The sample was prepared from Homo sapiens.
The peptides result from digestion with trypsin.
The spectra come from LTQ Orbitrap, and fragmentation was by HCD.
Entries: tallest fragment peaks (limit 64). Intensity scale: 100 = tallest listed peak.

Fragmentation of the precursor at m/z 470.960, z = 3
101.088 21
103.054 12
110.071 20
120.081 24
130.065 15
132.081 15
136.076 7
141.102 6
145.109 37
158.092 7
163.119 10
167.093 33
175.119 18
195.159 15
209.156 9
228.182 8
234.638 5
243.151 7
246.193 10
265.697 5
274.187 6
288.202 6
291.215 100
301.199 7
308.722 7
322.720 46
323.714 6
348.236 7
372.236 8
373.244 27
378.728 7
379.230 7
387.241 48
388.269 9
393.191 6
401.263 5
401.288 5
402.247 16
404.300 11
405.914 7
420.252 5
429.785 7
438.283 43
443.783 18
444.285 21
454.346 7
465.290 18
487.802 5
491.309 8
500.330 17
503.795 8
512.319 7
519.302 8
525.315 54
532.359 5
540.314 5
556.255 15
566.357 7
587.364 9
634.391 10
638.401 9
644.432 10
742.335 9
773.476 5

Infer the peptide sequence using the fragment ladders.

The 3+ precursor at m/z 470.960 corresponds to a neutral mass of 1409.858 Da.

y-ion series, C-terminus onward, starting at 19.018 (water plus a proton):
y1 291.215: +272.197 = K(+144.10)
y2 438.283: +147.068 = F
y3 525.315: +87.032 = S
y4 638.401: +113.086 = L/I
Last y ion to whole peptide (MH+): 772.46 = residues not identified by this step

b ions, from the N-terminus, starting at a proton (1.007):
b ion 644.432: +643.425 = residues not identified by this step
b ion 773.476: +129.044 = E

Partial sequence: <643.425>ELSFK[iTRAQ4plex]. L = Leu or Ile.

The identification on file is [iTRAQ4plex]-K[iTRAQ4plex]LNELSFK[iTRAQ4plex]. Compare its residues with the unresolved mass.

643.425: [iTRAQ4plex]-K[iTRAQ4plex]LN, 643.426 by calculation
Total: 1409.861 Da calculated, 1409.858 Da from the precursor.

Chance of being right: 0.99
Identified fragments: y1 (291.215) | y3 (525.315) | b4++ (387.241) | b3++ (322.720) | y2 (438.283) | intact tag (145.109) | immonium F (120.081) | p-NH3+++ (465.290) | b5++ (443.783) | b3 (644.432) | y4 (638.401) | b1++ (209.156) | b4-NH3++ (378.728) | y1-NH3 (274.187) | b4 (773.476) | b2++ (265.697)